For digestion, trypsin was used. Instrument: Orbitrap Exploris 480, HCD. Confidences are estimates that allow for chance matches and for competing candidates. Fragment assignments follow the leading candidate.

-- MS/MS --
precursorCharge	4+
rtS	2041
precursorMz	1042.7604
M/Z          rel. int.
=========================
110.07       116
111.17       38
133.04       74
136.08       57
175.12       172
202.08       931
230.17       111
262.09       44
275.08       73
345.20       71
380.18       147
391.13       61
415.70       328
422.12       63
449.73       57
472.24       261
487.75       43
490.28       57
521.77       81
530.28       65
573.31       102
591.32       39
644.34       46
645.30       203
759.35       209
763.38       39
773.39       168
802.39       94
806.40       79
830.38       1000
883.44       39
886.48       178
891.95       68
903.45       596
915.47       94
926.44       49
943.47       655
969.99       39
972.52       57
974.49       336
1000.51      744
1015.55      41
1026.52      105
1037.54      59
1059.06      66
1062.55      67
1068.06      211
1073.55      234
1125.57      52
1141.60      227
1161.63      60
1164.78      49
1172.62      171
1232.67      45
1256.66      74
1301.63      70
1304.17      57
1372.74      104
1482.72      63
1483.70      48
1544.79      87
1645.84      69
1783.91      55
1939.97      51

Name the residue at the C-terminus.
R, arginine.

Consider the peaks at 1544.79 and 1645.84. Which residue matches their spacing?
The gap amounts to 101.05; the matching residue is threonine (T) at residue mass 101.05.

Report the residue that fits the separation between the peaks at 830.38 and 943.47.
The separation is 113.09, consistent with leucine or isoleucine (L/I) at residue mass 113.08.

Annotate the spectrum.
175.12 is y1 | 591.32 is y5 | 806.40 is y7 | 903.45 is y8 | 974.49 is y9 | 487.75 is y9^2 | 1073.55 is y10 | 1172.62 is y11 | 1372.74 is y13 | 1544.79 is y15 | 1645.84 is y16 | 891.95 is y17^2 | 969.99 is y19^2 | 1068.06 is y21^2 | 1125.57 is y22^2 | 345.20 is b1 | 530.28 is b3 | 645.30 is b4 | 759.35 is b5 | 830.38 is b6 | 943.47 is b7 | 1141.60 is b9 | 1301.63 is b10 | 883.44 is y17-NH3^2 | 1059.06 is y21-H2O^2 | 926.44 is b7-NH3 | 802.39 is a6 | 915.47 is a7 | 262.09 is internal-NM[Oxidation] | 275.08 is internal-C[Carbamidomethyl]N | 391.13 is internal-NM[Oxidation]E | 422.12 is internal-C[Carbamidomethyl]NM[Oxidation] | 110.07 is H immonium | 133.04 is C(cam) immonium | 230.17 is whole tag

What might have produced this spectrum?
[TMT6plex]-DANDNAIVVC[Carbamidomethyl]NM[Oxidation]ENIDPVGVHTGDSIVVAPSQTLSDR (confidence 0.99)

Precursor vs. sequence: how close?
Compared with the calculated m/z (1042.7586), the error amounts to +1.8 ppm.

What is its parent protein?
Carbamoyl phosphate synthase large chain (carB, A0AAD0YWU3, Chryseobacterium indologenes), residues 223 to 259; it is shared, with other genes numbering 1.

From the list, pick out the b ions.
b1, b3, b4, b5, b6, b7, b9 and b10.